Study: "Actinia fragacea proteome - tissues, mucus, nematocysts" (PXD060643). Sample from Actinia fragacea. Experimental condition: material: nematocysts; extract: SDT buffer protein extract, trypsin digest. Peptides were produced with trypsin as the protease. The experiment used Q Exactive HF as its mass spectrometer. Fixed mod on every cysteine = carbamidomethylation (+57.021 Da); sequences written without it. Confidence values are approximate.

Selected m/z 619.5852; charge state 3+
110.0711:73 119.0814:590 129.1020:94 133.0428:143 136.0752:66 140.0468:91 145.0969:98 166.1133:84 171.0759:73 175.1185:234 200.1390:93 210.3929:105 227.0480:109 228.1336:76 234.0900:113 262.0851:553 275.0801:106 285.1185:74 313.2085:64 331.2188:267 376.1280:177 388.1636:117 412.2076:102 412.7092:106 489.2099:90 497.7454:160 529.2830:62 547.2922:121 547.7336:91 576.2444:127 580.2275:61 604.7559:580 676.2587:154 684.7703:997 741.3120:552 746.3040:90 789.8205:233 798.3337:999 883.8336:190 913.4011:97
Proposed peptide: TCNLCGGGSCQDTDRR (0.99)
Mods: only the fixed ones
Precursor mass error: -1.2 ppm
Explained intensity: 73%
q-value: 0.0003
From protein: Metalloendopeptidase (LOC116290999, A0A6P8HE49)
Position in protein: 306-321
Neutral mass: 1855.734 Da
Stretches of unproven order: T1-C2, G8-D12, T13-D14
Peak assignments:
175.12  y1
331.22  y2
166.11  y2^2+
547.29  y4
547.73  y9^2+
576.24  y10^2+
604.76  y11^2+
684.77  y12^2+
741.31  y13^2+
798.33  y14^2+
262.09  b2
376.13  b3
489.21  b4
313.21  y2-H2O
529.28  y4-H2O
676.26  y12-NH3^2+
789.82  y14-NH3^2+
234.09  a2
200.14  internal NL-CO
228.13  internal NL
275.08  internal CN
388.16  internal CNL
133.04  imm. C(cam)